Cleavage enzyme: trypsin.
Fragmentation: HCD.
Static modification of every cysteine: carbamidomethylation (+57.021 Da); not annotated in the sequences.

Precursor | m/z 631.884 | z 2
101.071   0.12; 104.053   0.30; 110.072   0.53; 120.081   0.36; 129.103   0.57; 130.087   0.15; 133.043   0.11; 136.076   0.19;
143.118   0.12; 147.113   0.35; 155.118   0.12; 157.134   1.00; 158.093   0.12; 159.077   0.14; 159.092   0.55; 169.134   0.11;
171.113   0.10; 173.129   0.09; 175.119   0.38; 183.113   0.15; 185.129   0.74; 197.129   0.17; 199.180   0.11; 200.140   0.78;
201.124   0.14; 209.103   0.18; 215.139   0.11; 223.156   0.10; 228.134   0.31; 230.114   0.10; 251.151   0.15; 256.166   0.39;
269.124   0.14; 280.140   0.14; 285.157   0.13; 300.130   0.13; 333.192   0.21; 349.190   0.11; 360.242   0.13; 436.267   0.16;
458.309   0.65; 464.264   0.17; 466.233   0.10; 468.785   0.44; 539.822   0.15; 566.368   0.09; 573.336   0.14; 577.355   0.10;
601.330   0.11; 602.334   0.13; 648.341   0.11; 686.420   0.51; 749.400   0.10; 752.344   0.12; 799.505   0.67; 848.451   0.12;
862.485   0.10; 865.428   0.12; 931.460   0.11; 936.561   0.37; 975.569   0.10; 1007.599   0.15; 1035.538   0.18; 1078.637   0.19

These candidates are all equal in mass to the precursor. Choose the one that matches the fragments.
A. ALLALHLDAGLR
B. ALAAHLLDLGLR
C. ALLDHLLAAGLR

B, that is, ALAAHLLDLGLR. The matched b and y ions number 5 for A, 14 for B and 5 for C.

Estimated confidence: confident, 99%
Fragment matches: y_1 +R 175.119, y_4 +LGL 458.309, y_5 +D 573.336, y_6 +L 686.420, y_7 +L 799.505, y_8 +H 936.561, y_8 2+ 468.785, y_9 +A 1007.599, y_10 +A 1078.637, y_10 2+ 539.822, b_2 +AL 185.129, b_3 +A 256.166, b_5 +AH 464.264, b_10 975.569, y_1-NH3 158.093, a_2 157.134, a_5 436.267, int. LG-CO 143.118, int. LG 171.113, int. AH 209.103, int. HL-CO 223.156, int. HL 251.151, int. AAH 280.140, H immonium 110.072